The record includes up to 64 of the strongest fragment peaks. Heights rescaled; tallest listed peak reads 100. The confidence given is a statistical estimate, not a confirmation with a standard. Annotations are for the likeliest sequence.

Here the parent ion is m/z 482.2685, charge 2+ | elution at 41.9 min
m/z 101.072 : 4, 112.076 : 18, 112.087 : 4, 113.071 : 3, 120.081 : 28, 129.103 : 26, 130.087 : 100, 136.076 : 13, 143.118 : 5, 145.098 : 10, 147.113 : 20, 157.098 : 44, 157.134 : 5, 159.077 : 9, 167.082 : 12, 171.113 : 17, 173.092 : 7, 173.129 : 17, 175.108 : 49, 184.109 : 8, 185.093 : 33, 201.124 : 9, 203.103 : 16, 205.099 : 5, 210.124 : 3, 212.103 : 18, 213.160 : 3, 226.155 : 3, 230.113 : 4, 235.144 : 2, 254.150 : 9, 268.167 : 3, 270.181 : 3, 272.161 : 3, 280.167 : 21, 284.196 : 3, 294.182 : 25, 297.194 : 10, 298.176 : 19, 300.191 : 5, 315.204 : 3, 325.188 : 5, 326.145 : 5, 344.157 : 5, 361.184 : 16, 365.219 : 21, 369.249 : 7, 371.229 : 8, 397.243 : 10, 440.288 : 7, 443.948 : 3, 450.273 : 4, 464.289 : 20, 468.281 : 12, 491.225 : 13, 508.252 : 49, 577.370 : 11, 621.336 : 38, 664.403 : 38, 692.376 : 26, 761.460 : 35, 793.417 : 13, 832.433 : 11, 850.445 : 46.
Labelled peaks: 361.184 y3+, 508.252 y4+, 621.336 y5+, 692.376 y6+, 793.417 y7+, 850.445 y8+, 171.113 b2+, 272.161 b3+, 344.157 y3-NH3+, 491.225 y4-NH3+, 832.433 y8-H2O+, 254.150 b3-H2O+, 325.188 b4-H2O+, 143.118 a2+, 212.103 int. GTA-H2O, 230.113 int. GTA, 112.087 imm R-NH3, 120.081 imm F
Peptide call: IGTAIFGER
Est. probability: 99%
Precursor error: +4.1 ppm
Share of listed intensity explained: 31%
Bonds covered: 6 of 8
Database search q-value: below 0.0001
Order taken from the database: G7-R9
Further peaks fit a co-eluting peptide: TTPSIVAFK (2+, m/z 482.28): 147.113 y1+, 203.103 b2+, 294.182 y2+, 365.219 y3+, 464.289 y4+, 577.370 y5+, 664.403 y6+, 761.460 y7+

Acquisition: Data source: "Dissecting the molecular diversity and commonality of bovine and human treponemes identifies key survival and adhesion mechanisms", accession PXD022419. Peptides were produced with trypsin as the protease. Instrument of acquisition: Q Exactive.